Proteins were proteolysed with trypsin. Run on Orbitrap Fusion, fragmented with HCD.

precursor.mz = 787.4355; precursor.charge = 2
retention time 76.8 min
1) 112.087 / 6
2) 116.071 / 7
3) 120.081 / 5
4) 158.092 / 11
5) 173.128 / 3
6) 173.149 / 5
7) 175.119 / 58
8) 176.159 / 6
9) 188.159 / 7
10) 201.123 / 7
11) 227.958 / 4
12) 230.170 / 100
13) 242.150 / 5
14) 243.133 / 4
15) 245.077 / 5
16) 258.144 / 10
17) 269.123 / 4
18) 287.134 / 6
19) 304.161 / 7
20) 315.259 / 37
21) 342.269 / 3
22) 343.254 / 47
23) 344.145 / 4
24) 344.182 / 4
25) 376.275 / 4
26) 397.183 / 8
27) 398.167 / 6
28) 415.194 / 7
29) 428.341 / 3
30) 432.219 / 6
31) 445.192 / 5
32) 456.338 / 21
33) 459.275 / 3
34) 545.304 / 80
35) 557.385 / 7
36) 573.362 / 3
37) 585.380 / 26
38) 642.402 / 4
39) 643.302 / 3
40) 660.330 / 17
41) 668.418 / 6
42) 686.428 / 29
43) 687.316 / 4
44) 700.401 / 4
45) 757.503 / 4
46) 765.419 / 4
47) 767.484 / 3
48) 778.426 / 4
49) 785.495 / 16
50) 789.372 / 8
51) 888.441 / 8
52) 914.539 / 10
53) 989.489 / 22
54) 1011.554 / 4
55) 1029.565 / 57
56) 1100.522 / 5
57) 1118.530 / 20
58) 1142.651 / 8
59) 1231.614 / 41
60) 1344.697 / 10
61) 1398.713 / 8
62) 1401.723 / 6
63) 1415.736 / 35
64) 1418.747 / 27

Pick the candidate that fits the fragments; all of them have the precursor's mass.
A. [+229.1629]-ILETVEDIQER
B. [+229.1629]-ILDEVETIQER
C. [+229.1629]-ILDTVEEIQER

Option A, [+229.1629]-ILETVEDIQER.

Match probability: 0.99
Explained peaks: 112.087 -> imm. R-NH3 | 158.092 -> y1-NH3 | 173.128 -> int. TV-CO | 175.119 -> y1 | 201.123 -> int. TV | 230.170 -> cleaved tag | 242.150 -> int. IQ | 243.133 -> int. LE | 245.077 -> int. ED | 287.134 -> y2-NH3 | 304.161 -> y2 | 315.259 -> a1 | 343.254 -> b1 | 344.145 -> int. VED | 344.182 -> int. LET | 415.194 -> y3-NH3 | 428.341 -> a2 | 432.219 -> y3 | 445.192 -> int. TVED | 456.338 -> b2 | 545.304 -> y4 | 557.385 -> a3 | 585.380 -> b3 | 643.302 -> y5-NH3 | 660.330 -> y5 | 668.418 -> b4-H2O | 686.428 -> b4 | 757.503 -> a5 | 767.484 -> b5-H2O | 778.426 -> precursor-H2O^2 | 785.495 -> b5 | 789.372 -> y6 | 888.441 -> y7 | 914.539 -> b6 | 989.489 -> y8 | 1011.554 -> b7-H2O | 1029.565 -> b7 | 1100.522 -> y9-H2O | 1118.530 -> y9 | 1142.651 -> b8 | 1231.614 -> y10